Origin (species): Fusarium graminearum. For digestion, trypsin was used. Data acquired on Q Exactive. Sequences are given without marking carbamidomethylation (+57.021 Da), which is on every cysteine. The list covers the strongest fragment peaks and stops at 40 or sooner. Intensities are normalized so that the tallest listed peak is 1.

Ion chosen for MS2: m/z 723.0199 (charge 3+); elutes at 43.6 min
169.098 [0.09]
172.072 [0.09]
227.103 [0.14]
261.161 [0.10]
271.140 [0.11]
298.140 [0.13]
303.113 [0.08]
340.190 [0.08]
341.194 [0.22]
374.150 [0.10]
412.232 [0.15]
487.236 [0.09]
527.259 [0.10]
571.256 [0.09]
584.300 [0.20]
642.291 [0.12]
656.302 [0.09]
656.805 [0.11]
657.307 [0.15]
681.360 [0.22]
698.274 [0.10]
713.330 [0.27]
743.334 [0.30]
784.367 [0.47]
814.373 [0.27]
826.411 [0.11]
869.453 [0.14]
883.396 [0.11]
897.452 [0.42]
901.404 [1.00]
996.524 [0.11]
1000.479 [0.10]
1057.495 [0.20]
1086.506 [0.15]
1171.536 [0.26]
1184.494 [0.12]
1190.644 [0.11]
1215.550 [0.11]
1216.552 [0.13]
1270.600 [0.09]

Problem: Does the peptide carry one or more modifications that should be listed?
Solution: No reportable modification.

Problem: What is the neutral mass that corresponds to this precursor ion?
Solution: That works out to 2166.038 Da: (m/z − 1.00728) × 3.

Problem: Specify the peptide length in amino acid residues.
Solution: Its length is 22 residues.

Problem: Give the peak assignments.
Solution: 169.098 -> b2; 172.072 -> internal NG; 227.103 -> internal PE; 271.140 -> internal VNG; 298.140 -> b3; 303.113 -> internal CAA; 340.190 -> internal PEI; 341.194 -> y3; 374.150 -> internal CAAA; 412.232 -> y4; 527.259 -> y5; 571.256 -> b5; 642.291 -> b6; 656.302 -> y6; 713.330 -> b7; 743.334 -> y7; 784.367 -> b8; 814.373 -> y8; 869.453 -> a9; 883.396 -> y9-H2O; 897.452 -> b9; 901.404 -> y9; 996.524 -> b10; 1000.479 -> y10; 1057.495 -> y11; 1171.536 -> y12; 1270.600 -> y13

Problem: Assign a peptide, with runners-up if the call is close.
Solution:
1. APEICAAALVNGVSASEDAHGK (confidence 95%)
2. PAEICAAALVNGVSASEDAHGK (confidence 5%)

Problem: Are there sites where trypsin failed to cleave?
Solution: None present.